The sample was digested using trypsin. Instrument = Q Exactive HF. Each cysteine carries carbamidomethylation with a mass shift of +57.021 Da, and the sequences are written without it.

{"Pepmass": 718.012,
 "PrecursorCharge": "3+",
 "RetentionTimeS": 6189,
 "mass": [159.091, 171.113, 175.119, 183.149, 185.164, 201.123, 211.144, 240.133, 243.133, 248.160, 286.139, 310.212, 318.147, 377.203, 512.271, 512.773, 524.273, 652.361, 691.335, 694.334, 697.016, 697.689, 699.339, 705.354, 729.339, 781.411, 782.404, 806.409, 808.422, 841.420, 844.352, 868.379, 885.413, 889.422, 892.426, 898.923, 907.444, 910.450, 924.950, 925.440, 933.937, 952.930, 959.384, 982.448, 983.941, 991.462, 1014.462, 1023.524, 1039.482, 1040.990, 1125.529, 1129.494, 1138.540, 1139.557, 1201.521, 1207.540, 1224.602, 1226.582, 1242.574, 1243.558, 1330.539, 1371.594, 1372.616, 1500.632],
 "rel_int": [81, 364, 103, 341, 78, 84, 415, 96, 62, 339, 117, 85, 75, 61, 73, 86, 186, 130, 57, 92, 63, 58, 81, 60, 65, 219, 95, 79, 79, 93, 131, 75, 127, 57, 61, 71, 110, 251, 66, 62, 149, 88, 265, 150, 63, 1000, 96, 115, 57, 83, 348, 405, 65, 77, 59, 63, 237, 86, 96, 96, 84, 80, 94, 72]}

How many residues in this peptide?
Residue count: 18.

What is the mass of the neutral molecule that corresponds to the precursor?
That works out to 2151.014 Da: (m/z − 1.00728) × 3.

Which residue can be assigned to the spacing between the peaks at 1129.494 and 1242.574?
The distance between the peaks is 113.080, which fits the residue mass of leucine or isoleucine (L/I), 113.084.

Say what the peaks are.
y2+ +TK at 248.16, y3+ +E at 377.20, y4+ +F at 524.27, y5+ +K at 652.36, y6+ +E at 781.41, y7+ +E at 910.45, y8+ +L at 1023.52, y8++ at 512.27, y9+ +D at 1138.54, y15++ at 933.94, y16++ +D at 991.46, y17++ +V at 1040.99, y17+++ at 694.33, b2+ +AV at 171.11, b3+ +D at 286.14, b7+ at 699.34, b8+ +W at 885.41, b9+ +E at 1014.46, b10+ +D at 1129.49, b11+ +L at 1242.57, b12+ +E at 1371.59, b13+ +E at 1500.63, b16++ +KFE at 952.93, y7-H2O+ at 892.43, y14-H2O++ at 889.42, y15-H2O++ at 924.95, y15-NH3++ at 925.44, y16-H2O++ at 982.45, b8-NH3+ at 868.38, int. LE at 243.13, W immonium at 159.09, y8++ iso1 at 512.77

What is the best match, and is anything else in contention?
AVDADRAWEDLEEKFETK, 99%